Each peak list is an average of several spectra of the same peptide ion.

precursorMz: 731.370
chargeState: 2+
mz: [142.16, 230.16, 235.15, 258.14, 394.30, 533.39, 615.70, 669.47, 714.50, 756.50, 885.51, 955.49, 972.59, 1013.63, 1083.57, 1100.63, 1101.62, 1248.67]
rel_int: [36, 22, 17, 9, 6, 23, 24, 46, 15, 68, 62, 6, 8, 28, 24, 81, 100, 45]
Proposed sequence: LTFSQESHGNITK
Probability: 0.99
Theoretical neutral mass: 1460.7260 Da | Bonds covered: 6 of 12 | Order taken from the database: L1-F3, H8-N10, I11-K13
Fragment annotation:
y6	669.47
y7	756.50
y8	885.51
y9	1013.63
y10	1100.63
b10	1101.62
y2-H2O	230.16
b10-H2O or y10-NH3	1083.57

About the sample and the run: Origin (species): Zea mays. These are HCD spectra. Low-resolution MS/MS; allow 0.5 m/z on fragment masses.